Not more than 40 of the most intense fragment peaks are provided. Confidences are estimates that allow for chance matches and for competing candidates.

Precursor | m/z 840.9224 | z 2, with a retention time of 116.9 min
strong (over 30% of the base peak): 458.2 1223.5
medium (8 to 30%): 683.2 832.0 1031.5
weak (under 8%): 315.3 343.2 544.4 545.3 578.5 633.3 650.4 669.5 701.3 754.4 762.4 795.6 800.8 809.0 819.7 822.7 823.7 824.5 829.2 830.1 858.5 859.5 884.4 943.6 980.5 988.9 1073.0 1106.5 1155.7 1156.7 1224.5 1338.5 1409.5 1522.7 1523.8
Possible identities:
  (tmt)-LDPGGQSFPFC(cam)AR - strong, 90%
PTMs: a TMT 6/10/11-plex tag on the N-terminus and carbamidomethylation on C11 | Precursor error: +0.6 ppm | Share of listed intensity explained: 59% | Protein: Centromere protein O (CENPO, Q9BU64) | Organism: Homo sapiens | Neutral mass: 1679.830 Da | Order taken from the database: P3-G5, Q6-F8, P9-R13
Marked peaks:
m/z 315.3: a1
m/z 343.2: b1
m/z 458.2: b2
m/z 633.3: y5-17
m/z 650.4: y5
m/z 669.5: b5
m/z 832.0: p-18^2+
m/z 1031.5: b8
m/z 1223.5: y11
m/z 1224.5: y11 M+1
m/z 1338.5: y12

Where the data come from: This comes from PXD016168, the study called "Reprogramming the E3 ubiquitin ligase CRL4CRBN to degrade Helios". Taxon: Homo sapiens. Recorded for this sample: run type: fraction series; strain: Jurkat; material: cells; health: T-cell acute lymphoblastic leukemia cell line; time: 4 hours; tmt channels: vehicle (DMSO) x3, ALV1 1 µM, ALV2 1 µM; fraction: 2. The proteins were cleaved with trypsin. Spectra were acquired by CID fragmentation; the instrument was Orbitrap Fusion Lumos. Fragment m/z values are accurate only to about 0.5.